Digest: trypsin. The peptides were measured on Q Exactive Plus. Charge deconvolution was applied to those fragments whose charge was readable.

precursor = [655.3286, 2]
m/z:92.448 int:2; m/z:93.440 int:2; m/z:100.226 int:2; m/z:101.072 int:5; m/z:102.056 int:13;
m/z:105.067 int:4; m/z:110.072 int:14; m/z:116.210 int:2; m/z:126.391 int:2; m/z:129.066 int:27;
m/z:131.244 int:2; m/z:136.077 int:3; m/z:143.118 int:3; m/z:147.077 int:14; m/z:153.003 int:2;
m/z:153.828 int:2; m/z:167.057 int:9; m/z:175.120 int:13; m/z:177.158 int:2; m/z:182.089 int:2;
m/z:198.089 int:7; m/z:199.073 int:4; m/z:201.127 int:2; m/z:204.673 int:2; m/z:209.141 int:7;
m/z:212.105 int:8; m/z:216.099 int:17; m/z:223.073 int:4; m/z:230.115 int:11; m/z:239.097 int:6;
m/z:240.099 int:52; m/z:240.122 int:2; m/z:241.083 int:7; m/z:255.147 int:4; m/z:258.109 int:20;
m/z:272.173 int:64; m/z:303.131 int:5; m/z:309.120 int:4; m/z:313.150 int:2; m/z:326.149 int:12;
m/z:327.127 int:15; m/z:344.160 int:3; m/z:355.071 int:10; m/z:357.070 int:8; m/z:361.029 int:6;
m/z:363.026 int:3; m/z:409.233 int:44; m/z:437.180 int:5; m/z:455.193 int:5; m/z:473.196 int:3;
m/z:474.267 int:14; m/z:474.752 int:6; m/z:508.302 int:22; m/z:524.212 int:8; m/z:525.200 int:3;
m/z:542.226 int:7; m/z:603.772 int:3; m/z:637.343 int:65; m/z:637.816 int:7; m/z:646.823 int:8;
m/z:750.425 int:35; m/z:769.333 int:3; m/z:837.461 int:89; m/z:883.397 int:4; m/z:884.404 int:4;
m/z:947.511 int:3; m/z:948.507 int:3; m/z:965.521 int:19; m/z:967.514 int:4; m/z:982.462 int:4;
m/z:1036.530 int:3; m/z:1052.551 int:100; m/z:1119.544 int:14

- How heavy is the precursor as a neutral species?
  1308.643 Da, where the mass equals 2 times (m/z − 1.00728).

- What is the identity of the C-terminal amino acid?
  R = arginine.

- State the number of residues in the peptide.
  11 residues.

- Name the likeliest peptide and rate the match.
  EQSQSIEVHPR
Conf.: confident, 99%
Close rivals: nothing close

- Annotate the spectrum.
  175.12 [y1] | 272.17 [y2] | 409.23 [y3] | 508.30 [y4] | 637.34 [y5] | 750.43 [y6] | 837.46 [y7] | 965.52 [y8] | 1052.55 [y9] | 258.11 [b2] | 473.20 [b4] | 255.15 [y2-17] | 947.51 [y8-18] | 474.75 [y8-17(2+)] | 240.10 [b2-18] | 241.08 [b2-17] | 327.13 [b3-18] | 455.19 [b4-18] | 542.23 [b5-18] | 884.40 [b8-17] | 102.06 [a1] | 230.12 [a2] | 646.82 [precursor-17(2+)] | 198.09 [internal QS-18] | 216.10 [internal QS] | 303.13 [internal SQS] | 326.15 [internal QSQ-18] | 344.16 [internal QSQ] | 101.07 [imm. Q] | 110.07 [imm. H] | 948.51 [y8-18+i]

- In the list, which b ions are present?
  b2 and b4.

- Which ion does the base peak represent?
  For m/z 1052.551, the assignment is y9: the last 9 residues (SQSIEVHPR), charge 1+.